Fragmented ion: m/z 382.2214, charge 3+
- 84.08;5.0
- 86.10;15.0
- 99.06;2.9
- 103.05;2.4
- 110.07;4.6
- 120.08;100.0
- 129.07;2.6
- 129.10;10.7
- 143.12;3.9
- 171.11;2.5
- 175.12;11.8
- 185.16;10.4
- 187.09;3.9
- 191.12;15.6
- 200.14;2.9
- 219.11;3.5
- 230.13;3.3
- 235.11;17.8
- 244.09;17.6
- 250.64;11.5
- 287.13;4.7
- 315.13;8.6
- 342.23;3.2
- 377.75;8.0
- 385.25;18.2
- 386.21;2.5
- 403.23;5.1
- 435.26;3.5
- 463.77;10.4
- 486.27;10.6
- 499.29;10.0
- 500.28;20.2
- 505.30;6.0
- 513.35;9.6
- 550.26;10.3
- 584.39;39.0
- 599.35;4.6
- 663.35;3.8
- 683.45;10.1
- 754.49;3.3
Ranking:
- FAGDAVAKPLR (prob. 99%)
Formula: C52H85N15O14
Monoisotopic mass: 1143.6400 Da
Precursor error: +2.0 ppm
Matched intensity: 69%
Cleavages seen: 9 of 10
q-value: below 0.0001
Protein match: DNA repair protein RecN (RAM_30900, A0A9R0UBF2)
Position in protein: 151-161
Neutral mass: 1143.642 Da
Stretches of unproven order: P9-L10
Ion assignments: 84.08 imm(K-NH3) | 86.10 imm(L/I) | 120.08 imm(F) | 129.07 int. AG | 143.12 int. AV-CO | 171.11 int. AV | 175.12 y1+ | 191.12 a2+ | 200.14 int. AK | 219.11 b2+ | 244.09 int. AGD | 315.13 int. AGDA | 342.23 y6++ | 377.75 y7++ | 385.25 y3+ | 435.26 y8++ | 463.77 y9++ | 499.29 y10++ | 513.35 y4+ | 584.39 y5+ | 683.45 y6+ | 754.49 y7+

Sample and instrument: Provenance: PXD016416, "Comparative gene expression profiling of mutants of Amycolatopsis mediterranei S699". Sample organism: Amycolatopsis mediterranei S699. Sample conditions: material: cells. The protease here was trypsin. Instrument: Q Exactive.